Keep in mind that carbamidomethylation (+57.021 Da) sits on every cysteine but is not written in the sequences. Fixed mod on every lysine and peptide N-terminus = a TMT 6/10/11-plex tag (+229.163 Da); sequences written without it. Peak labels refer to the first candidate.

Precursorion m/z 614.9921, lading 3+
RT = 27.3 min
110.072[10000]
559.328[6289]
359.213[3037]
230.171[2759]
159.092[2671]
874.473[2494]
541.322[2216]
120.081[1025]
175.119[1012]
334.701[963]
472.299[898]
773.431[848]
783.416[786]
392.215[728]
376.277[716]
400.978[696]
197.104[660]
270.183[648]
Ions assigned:
175.119  y1 +R
773.431  y7
874.473  y8 +T
359.213  b1 +E
472.299  b2 +I
559.328  b3 +S
783.416  b5 +HS
392.215  b5++
541.322  b3-H2O
110.072  Imm-H
159.092  Imm-W
230.171  cleaved tag
Peptide matches:
#1 EISHSWTGNLVTNR 0.99
PTMs: only the fixed ones | Elemental formula: C77[13C]4H128N23[15N]O25 | Theoretical neutral mass: 1841.9587 Da | Intensity explained: 88% | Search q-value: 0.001 | Organism: Danio rerio | Measured neutral mass: 1841.954 Da | Residues whose order the peaks leave open: H4-S5, G8-N13

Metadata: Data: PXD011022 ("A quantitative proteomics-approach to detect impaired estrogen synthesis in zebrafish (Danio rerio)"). Biological source: Danio rerio. Conditions of this sample: material: liver; time: 21 days exposure. Protein digestion was performed with trypsin. Measurements were performed with Q Exactive as the instrument.